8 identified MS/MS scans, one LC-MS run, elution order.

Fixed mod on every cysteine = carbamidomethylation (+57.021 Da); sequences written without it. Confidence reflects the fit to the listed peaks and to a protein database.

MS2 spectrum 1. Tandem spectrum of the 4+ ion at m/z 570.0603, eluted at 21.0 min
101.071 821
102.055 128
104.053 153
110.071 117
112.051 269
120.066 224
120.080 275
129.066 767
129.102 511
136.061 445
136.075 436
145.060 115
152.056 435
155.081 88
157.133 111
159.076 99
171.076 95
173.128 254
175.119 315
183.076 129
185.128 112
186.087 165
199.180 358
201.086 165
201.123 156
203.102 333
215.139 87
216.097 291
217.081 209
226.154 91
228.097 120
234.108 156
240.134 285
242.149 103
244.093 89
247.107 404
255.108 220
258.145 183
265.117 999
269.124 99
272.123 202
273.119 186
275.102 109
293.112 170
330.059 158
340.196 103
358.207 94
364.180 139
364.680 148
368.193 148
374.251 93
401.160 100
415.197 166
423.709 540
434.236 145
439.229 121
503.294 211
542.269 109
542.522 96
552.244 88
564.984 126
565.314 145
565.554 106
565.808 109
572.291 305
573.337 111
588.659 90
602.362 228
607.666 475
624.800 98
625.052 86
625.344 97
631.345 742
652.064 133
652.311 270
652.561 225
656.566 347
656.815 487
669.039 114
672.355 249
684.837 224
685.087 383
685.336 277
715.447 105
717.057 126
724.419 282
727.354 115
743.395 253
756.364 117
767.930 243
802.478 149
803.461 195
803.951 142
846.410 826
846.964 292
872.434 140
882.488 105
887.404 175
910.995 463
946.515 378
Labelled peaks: 175.119 -> y1 +R | 374.251 -> y3 +AK | 503.294 -> y4 +E | 602.362 -> y5 +V | 715.447 -> y6 +L | 802.478 -> y7 +S | 724.419 -> y12²⁺ | 767.930 -> y13²⁺ +S | 846.964 -> y15²⁺ +SA | 564.984 -> y15³⁺ | 882.488 -> y16²⁺ +A | 588.659 -> y16³⁺ | 910.995 -> y17²⁺ +G | 607.666 -> y17³⁺ | 946.515 -> y18²⁺ +A | 631.345 -> y18³⁺ | 669.039 -> y19³⁺ +I | 717.057 -> y21³⁺ +GS | 129.066 -> b2 +GA | 186.087 -> b3 +G | 273.119 -> b4 +S | 255.108 -> b4-H2O | 368.193 -> b5-H2O | 439.229 -> b6-H2O | 101.071 -> a2 | 565.554 -> p-H2O⁴⁺ | 565.808 -> p-NH3⁴⁺ | 216.097 -> internal AGS | 240.134 -> internal GSI-H2O | 242.149 -> internal IAG | 258.145 -> internal GSI | 102.055 -> E immonium | 136.075 -> Y immonium | 565.314 -> y15³⁺ 13C
Ranking:
#1 GAGSIAGASASPKEKYSLVEAKR, very strong
PTMs: none; Explained intensity: 38%; Bonds covered: 15 of 22; Taxon: Homo sapiens; Measured neutral mass: 2276.212 Da

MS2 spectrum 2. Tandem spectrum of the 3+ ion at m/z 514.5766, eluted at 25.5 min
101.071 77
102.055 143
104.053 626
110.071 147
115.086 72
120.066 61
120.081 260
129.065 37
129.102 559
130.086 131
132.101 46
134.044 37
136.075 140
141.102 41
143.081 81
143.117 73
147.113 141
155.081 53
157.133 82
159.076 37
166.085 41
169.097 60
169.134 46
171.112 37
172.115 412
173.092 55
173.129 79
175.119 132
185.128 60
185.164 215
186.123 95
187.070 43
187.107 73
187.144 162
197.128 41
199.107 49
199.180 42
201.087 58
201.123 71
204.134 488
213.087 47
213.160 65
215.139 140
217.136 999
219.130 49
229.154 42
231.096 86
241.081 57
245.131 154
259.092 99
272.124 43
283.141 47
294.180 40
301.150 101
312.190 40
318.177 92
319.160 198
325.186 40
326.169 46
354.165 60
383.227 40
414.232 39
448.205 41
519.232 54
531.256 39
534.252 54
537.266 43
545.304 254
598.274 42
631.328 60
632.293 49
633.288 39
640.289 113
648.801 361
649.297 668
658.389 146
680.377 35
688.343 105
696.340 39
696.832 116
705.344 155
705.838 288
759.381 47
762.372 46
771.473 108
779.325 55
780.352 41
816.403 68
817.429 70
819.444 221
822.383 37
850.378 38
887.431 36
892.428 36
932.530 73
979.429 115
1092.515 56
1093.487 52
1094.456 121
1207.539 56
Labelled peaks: 147.113 -> y1 +K | 204.134 -> y2 +G | 319.160 -> y3 +N[Deamidated] | 448.205 -> y4 +E | 519.232 -> y5 +A | 633.288 -> y6 +N | 780.352 -> y7 +F | 534.252 -> y9²⁺ +RM | 649.297 -> y11²⁺ +TE | 705.838 -> y12²⁺ +L | 245.131 -> b2 +ML | 631.328 -> b5 +TER | 762.372 -> b6 +M | 129.102 -> y1-H2O | 130.086 -> y1-NH3 | 186.123 -> y2-H2O | 187.107 -> y2-NH3 | 301.150 -> y3-H2O | 640.289 -> y11-H2O²⁺ | 696.832 -> y12-H2O²⁺ | 217.136 -> a2 | 102.055 -> E immonium | 104.053 -> M immonium | 120.081 -> F immonium
Ranking:
#1 MLTERMFNAEN[Deamidated]GK, very strong
PTMs: deamidation on N11; Explained intensity: 47%; Bonds covered: 11 of 12; Taxon: Homo sapiens; Measured neutral mass: 1540.708 Da

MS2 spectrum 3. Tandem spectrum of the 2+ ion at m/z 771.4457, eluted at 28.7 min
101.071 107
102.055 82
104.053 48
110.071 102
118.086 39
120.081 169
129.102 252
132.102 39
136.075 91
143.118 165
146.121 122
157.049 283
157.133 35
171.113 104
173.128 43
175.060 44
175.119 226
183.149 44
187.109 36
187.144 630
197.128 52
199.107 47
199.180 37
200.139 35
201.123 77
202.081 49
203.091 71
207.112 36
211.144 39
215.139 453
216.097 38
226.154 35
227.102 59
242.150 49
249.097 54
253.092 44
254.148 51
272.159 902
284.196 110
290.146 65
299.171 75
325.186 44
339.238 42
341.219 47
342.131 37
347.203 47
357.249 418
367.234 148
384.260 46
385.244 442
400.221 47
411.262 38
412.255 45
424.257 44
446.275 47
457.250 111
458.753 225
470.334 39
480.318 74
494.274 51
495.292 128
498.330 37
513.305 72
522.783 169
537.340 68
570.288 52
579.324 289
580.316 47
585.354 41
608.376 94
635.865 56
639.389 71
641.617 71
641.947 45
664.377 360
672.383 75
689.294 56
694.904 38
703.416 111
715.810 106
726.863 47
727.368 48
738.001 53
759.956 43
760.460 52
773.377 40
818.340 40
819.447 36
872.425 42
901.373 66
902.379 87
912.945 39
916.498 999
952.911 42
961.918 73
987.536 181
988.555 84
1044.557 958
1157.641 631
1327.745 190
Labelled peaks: 175.119 -> y1 +R | 457.250 -> y4 +GQP | 672.383 -> y6 +SK | 819.447 -> y7 +F | 916.498 -> y8 +P | 458.753 -> y8²⁺ | 987.536 -> y9 +A | 494.274 -> y9²⁺ | 1044.557 -> y10 +G | 522.783 -> y10²⁺ | 1157.641 -> y11 +I | 579.324 -> y11²⁺ | 1327.745 -> y13 +GI | 664.377 -> y13²⁺ | 215.139 -> b2 +TI | 272.159 -> b3 +G | 385.244 -> b4 +I | 498.330 -> b5 +I | 635.865 -> b13²⁺ | 197.128 -> b2-H2O | 254.148 -> b3-H2O | 367.234 -> b4-H2O | 480.318 -> b5-H2O | 537.340 -> b6-H2O | 608.376 -> b7-H2O | 187.144 -> a2 | 357.249 -> a4 | 470.334 -> a5 | 143.118 -> internal IG-CO | 171.113 -> internal IG | 242.150 -> internal IGA | 284.196 -> internal IGI | 341.219 -> internal GIIG | 101.071 -> Q immonium | 120.081 -> F immonium
Ranking:
#1 TIGIIGAPFSKGQPR, very strong
PTMs: none; Explained intensity: 68%; Bonds covered: 11 of 14; Taxon: Homo sapiens; Measured neutral mass: 1540.877 Da

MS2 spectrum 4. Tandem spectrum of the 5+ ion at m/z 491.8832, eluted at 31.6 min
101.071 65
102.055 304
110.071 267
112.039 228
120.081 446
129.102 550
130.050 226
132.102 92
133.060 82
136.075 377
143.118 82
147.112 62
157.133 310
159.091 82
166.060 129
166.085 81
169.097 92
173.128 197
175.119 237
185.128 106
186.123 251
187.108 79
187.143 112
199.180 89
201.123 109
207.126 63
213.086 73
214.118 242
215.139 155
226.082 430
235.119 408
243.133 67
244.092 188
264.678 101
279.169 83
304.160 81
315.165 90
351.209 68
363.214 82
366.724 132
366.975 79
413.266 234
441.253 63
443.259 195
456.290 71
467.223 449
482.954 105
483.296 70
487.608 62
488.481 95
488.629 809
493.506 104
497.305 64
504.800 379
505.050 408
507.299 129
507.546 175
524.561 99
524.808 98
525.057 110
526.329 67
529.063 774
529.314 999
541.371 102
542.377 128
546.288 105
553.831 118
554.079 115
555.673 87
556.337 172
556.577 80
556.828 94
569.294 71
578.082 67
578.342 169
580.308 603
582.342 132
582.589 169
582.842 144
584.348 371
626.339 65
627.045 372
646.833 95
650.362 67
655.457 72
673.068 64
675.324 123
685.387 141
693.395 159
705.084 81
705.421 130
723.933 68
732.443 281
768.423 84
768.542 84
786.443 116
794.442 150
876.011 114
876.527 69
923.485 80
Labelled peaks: 175.119 -> y1 +R | 456.290 -> y8²⁺ | 413.266 -> y11³⁺ +GIR | 732.443 -> y13²⁺ +PE | 488.629 -> y13³⁺ | 526.329 -> y14³⁺ +L | 876.011 -> y16²⁺ +SS | 584.348 -> y16³⁺ | 627.045 -> y17³⁺ +K | 705.084 -> y19³⁺ +PH | 130.050 -> b1 +[Acetyl]-S | 244.092 -> b2 +N | 723.933 -> y13-NH3²⁺ | 226.082 -> b2-H2O | 102.055 -> a1 | 315.165 -> a3 | 488.481 -> p-NH3⁵⁺ | 363.214 -> internal PHK | 650.362 -> internal PHKSSL | 110.071 -> H immonium | 705.421 -> y19³⁺ 13C
Ranking:
#1 [Acetyl]-SNVPHKSSLPEGIRPGTVLRIR, strong
PTMs: acetylation on the N-terminus; Explained intensity: 26%; Bonds covered: 10 of 21; Taxon: Homo sapiens; Measured neutral mass: 2454.380 Da

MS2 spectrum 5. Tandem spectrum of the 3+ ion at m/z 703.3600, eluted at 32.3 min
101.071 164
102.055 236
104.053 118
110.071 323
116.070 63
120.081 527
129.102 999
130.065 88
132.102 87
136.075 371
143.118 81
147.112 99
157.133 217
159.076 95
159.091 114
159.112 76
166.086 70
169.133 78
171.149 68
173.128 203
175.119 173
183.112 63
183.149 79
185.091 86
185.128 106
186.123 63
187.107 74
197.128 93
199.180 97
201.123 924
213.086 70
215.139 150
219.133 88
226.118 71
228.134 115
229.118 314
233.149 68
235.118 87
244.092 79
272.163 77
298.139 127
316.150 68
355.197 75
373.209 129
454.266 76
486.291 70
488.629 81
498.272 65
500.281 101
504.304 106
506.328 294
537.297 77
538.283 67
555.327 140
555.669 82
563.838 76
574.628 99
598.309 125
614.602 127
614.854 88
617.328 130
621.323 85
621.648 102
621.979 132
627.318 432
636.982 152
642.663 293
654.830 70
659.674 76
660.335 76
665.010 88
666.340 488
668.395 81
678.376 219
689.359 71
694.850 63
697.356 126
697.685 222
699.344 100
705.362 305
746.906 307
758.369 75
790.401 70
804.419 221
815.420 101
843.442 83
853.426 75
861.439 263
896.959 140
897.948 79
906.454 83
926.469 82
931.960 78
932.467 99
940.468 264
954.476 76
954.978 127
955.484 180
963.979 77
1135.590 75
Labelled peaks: 175.119 -> y1 +R | 506.328 -> y8²⁺ | 563.838 -> y9²⁺ +D | 678.376 -> y11²⁺ +ND | 746.906 -> y12²⁺ +H | 804.419 -> y13²⁺ +D | 861.439 -> y14²⁺ +N | 896.959 -> y15²⁺ +A | 598.309 -> y15³⁺ | 940.468 -> y16²⁺ +S | 627.318 -> y16³⁺ | 665.010 -> y17³⁺ +L | 229.118 -> b2 +DL | 316.150 -> b3 +S | 555.327 -> y9-NH3²⁺ | 931.960 -> y16-NH3²⁺ | 298.139 -> b3-H2O | 201.123 -> a2 | 697.356 -> p-H2O³⁺ | 697.685 -> p-NH3³⁺ | 104.053 -> M immonium | 110.071 -> H immonium | 932.467 -> y16-NH3²⁺ 13C
Ranking:
#1 DLSANDHNDDIMLIRLPR, very strong
PTMs: none; Explained intensity: 35%; Bonds covered: 10 of 17; Taxon: Homo sapiens; Measured neutral mass: 2107.058 Da

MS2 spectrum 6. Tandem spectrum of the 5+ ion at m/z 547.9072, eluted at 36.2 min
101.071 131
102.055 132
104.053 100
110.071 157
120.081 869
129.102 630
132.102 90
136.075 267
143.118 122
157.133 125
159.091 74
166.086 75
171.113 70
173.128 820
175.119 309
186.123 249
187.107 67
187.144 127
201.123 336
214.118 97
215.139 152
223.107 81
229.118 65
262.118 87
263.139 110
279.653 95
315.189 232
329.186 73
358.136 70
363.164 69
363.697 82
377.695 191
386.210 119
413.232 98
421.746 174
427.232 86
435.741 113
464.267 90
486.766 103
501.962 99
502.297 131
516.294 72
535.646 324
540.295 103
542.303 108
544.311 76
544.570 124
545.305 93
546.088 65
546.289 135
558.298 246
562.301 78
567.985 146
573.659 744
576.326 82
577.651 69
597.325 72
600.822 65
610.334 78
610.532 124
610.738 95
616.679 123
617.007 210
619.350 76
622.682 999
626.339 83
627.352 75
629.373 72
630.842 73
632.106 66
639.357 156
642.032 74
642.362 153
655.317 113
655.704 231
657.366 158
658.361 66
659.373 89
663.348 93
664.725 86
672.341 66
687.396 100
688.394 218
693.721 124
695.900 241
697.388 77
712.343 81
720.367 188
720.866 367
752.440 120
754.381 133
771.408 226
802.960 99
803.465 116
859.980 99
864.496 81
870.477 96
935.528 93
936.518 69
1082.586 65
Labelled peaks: 175.119 -> y1 +R | 639.357 -> y10²⁺ | 695.900 -> y11²⁺ +L | 464.267 -> y11³⁺ | 752.440 -> y12²⁺ +I | 501.962 -> y12³⁺ | 802.960 -> y13²⁺ +T | 535.646 -> y13³⁺ | 859.980 -> y14²⁺ +N | 573.659 -> y14³⁺ | 622.682 -> y15³⁺ +F | 655.704 -> y16³⁺ +V | 693.721 -> y17³⁺ +N | 558.298 -> b5 | 279.653 -> b5²⁺ | 657.366 -> b6 +V | 329.186 -> b6²⁺ | 771.408 -> b7 +N | 386.210 -> b7²⁺ | 870.477 -> b8 +V | 435.741 -> b8²⁺ | 1082.586 -> b19²⁺ | 630.842 -> y10-NH3²⁺ | 754.381 -> b7-NH3 | 377.695 -> b7-NH3²⁺ | 427.232 -> b8-NH3²⁺ | 629.373 -> a6 | 186.123 -> internal KG | 187.144 -> internal TI-CO | 214.118 -> internal VN | 215.139 -> internal TI | 262.118 -> internal FN | 363.164 -> internal FNT | 101.071 -> Q immonium | 120.081 -> F immonium | 136.075 -> Y immonium | 502.297 -> y12³⁺ 13C | 803.465 -> y13²⁺ 13C
Ranking:
#1 RKGTDVNVFNTILTTRSYPQLRR, very strong
PTMs: none; Explained intensity: 49%; Bonds covered: 11 of 22; Taxon: Homo sapiens; Measured neutral mass: 2734.500 Da

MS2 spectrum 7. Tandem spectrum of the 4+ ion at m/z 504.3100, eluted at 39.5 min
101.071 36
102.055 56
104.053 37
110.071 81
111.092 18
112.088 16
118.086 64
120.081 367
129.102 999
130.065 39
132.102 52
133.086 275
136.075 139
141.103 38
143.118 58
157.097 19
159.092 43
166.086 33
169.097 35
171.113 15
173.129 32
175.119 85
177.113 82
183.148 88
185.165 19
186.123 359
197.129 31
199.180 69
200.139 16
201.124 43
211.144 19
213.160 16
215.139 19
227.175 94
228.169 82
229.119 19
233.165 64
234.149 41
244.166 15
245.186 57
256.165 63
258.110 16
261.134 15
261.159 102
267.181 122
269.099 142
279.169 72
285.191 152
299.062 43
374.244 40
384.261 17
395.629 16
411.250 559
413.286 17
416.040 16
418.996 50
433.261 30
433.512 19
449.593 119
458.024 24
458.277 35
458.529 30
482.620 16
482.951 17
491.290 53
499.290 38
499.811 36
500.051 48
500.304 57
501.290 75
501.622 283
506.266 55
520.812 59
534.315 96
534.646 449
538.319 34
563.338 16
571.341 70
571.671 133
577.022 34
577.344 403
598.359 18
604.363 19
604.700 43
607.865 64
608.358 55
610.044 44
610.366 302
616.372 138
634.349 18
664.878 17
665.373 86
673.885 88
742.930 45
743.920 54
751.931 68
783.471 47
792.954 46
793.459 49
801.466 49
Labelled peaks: 175.119 -> y1 +R | 616.372 -> y11²⁺ | 411.250 -> y11³⁺ | 673.885 -> y12²⁺ +N[Deamidated] | 449.593 -> y12³⁺ | 482.620 -> y13³⁺ +V | 751.931 -> y14²⁺ +G | 501.622 -> y14³⁺ | 801.466 -> y15²⁺ +V | 534.646 -> y15³⁺ | 577.344 -> y16³⁺ +K | 433.261 -> y16⁴⁺ | 610.366 -> y17³⁺ +V | 458.024 -> y17⁴⁺ | 186.123 -> b2 +GK | 285.191 -> b3 +V | 413.286 -> b4 +K | 783.471 -> b8 | 607.865 -> y11-NH3²⁺ | 664.878 -> y12-H2O²⁺ | 665.373 -> y12-NH3²⁺ | 742.930 -> y14-H2O²⁺ | 792.954 -> y15-NH3²⁺ | 169.097 -> b2-NH3 | 267.181 -> b3-H2O | 500.051 -> p-NH3⁴⁺ | 129.102 -> internal VG-CO | 143.118 -> internal IG-CO | 157.097 -> internal VG | 171.113 -> internal IG | 173.129 -> internal VT-CO | 185.165 -> internal LV-CO | 201.124 -> internal VT | 213.160 -> internal LV | 228.169 -> internal KV | 256.165 -> internal VGV | 384.261 -> internal VKVG | 112.088 -> R-NH3 immonium | 120.081 -> F immonium | 433.512 -> y16⁴⁺ 13C | 458.277 -> y17⁴⁺ 13C | 458.529 -> y17⁴⁺ 13C2 | 482.951 -> y13³⁺ 13C | 500.304 -> p-NH3⁴⁺ 13C | 793.459 -> y15-NH3²⁺ 13C
Ranking:
#1 GKVKVGVN[Deamidated]GFGRIGRLVTR, strong
PTMs: deamidation on N8; Explained intensity: 65%; Bonds covered: 8 of 18; Taxon: Homo sapiens; Measured neutral mass: 2013.211 Da

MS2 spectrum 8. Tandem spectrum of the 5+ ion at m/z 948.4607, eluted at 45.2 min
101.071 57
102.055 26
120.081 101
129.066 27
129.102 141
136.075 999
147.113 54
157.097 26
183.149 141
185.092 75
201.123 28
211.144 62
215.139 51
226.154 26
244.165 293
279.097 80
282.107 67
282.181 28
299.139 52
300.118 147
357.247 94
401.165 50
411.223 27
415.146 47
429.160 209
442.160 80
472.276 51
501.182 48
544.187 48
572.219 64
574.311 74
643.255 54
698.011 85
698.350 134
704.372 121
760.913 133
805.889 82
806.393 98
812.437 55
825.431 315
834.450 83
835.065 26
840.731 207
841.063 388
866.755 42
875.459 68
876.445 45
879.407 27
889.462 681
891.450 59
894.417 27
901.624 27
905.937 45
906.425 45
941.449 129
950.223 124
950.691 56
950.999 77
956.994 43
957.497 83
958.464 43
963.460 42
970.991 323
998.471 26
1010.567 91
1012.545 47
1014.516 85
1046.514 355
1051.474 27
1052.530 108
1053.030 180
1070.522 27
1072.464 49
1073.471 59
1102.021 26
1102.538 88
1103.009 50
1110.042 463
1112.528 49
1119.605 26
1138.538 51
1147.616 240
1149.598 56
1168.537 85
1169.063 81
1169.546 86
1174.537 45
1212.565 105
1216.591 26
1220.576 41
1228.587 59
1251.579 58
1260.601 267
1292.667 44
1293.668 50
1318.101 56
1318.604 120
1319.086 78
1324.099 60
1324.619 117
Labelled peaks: 147.113 -> y1 +K | 244.165 -> y2 +P | 357.247 -> y3 +L | 472.276 -> y4 +D | 805.889 -> y13²⁺ | 905.937 -> y15²⁺ +EA | 941.449 -> y16²⁺ +A | 1046.514 -> y18²⁺ +PI | 698.011 -> y18³⁺ | 1168.537 -> y20²⁺ +DE | 1260.601 -> y22²⁺ +PS | 840.731 -> y22³⁺ | 1318.101 -> y23²⁺ +D | 1073.471 -> y27³⁺ | 1010.567 -> b9 | 1147.616 -> b10 +H | 574.311 -> b10²⁺ | 704.372 -> b12²⁺ +PY | 760.913 -> b13²⁺ +L | 825.431 -> b14²⁺ +E | 889.462 -> b15²⁺ +Q | 970.991 -> b16²⁺ +Y | 1052.530 -> b17²⁺ +Y | 1110.042 -> b18²⁺ +D | 1324.099 -> b22²⁺ | 1216.591 -> b31³⁺ | 129.102 -> y1-H2O | 226.154 -> y2-H2O | 958.464 -> y8-H2O | 1014.516 -> y18-CH4SO²⁺ | 1102.021 -> y19-H2O²⁺ | 1102.538 -> y19-NH3²⁺ | 1228.587 -> y22-CH4SO²⁺ | 1251.579 -> y22-H2O²⁺ | 157.097 -> internal PS-CO | 183.149 -> internal PI-CO | 185.092 -> internal PS | 211.144 -> internal PI | 279.097 -> internal YD | 282.107 -> internal DPS-H2O | 282.181 -> internal PIA | 300.118 -> internal DPS | 411.223 -> internal EPIA | 415.146 -> internal DPSD | 429.160 -> internal PSDE | 442.160 -> internal YYD | 101.071 -> Q immonium | 102.055 -> E immonium | 120.081 -> F immonium | 136.075 -> Y immonium | 698.350 -> y18³⁺ 13C | 806.393 -> y13²⁺ 13C | 841.063 -> y22³⁺ 13C | 1053.030 -> b17²⁺ 13C | 1318.604 -> y23²⁺ 13C
Ranking:
#1 RIEVEQALAHPYLEQYYDPSDEPIAEAPFKFDM[Oxidation]ELDDLPK, strong
PTMs: oxidation on M33; Explained intensity: 77%; Bonds covered: 19 of 39; Taxon: Homo sapiens; Measured neutral mass: 4737.267 Da

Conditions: Organism: Homo sapiens. The sample was digested using trypsin. MS/MS fragmentation: HCD.